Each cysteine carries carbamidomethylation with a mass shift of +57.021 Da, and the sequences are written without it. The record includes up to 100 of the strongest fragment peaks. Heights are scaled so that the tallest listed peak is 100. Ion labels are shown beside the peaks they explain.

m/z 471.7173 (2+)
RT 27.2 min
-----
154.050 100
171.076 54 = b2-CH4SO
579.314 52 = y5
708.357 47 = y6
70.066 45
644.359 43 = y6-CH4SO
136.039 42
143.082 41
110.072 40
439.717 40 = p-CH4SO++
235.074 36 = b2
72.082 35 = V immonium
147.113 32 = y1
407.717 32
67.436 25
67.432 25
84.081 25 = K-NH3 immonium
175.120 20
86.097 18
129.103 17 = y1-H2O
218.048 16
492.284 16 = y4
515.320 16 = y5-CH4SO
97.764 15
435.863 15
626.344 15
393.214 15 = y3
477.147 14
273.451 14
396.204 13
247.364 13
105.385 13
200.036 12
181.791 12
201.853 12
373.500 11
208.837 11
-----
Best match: SM[+15.9949]ESVM[+15.9949]VK
Conf.: almost certain
Elemental formula: C37H67N9O15S2 | Calculated mass: 941.4198 Da | Mass error: +0.3 ppm | Explained intensity: 43% | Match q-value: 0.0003 | Neutral mass: 941.420 Da | Stretches of unproven order: S1-M2, M6-V7

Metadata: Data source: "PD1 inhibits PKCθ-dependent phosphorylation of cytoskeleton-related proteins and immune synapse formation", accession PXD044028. The biological material was derived from Homo sapiens. Digestion: trypsin.